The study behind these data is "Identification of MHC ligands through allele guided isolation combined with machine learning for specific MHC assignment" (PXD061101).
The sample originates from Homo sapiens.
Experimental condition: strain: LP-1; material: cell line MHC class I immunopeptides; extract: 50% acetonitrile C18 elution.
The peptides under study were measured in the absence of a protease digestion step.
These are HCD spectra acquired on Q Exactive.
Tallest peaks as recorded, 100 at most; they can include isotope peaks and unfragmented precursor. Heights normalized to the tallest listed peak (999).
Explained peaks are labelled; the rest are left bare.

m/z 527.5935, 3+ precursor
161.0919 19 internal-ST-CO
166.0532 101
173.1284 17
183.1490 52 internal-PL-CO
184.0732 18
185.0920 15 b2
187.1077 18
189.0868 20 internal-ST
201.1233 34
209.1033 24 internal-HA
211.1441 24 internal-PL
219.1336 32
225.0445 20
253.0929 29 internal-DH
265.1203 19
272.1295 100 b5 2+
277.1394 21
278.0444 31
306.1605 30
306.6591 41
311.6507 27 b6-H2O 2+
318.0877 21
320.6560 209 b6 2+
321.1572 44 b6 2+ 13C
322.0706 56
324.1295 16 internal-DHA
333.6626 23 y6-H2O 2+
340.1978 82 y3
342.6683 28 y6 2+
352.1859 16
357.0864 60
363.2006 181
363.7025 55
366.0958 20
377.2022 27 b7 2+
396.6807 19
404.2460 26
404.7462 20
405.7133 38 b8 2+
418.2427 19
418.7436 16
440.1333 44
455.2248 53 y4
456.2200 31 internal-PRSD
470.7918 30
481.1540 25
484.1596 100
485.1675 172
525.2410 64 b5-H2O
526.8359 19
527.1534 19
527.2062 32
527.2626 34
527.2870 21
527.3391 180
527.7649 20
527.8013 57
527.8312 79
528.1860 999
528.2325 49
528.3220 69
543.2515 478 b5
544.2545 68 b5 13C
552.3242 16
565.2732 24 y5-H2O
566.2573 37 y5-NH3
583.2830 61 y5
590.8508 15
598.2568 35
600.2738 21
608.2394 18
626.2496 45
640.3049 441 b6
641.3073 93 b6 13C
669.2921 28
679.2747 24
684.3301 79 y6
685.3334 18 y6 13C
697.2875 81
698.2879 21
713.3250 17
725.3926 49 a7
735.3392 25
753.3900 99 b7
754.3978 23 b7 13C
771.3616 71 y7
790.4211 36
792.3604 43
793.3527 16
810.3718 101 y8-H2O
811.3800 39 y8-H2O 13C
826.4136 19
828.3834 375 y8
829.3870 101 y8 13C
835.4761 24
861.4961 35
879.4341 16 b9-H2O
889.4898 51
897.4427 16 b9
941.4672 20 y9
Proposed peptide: SPRSDPLGSTQDHAL, near certain, 99%
Cleavages seen: 9 of 14
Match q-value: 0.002
Protein match: Zinc finger MYM-type protein 4 (ZMYM4, Q5VZL5)
Location: 1241-1255
Species: Homo sapiens
Precursor neutral mass: 1579.759 Da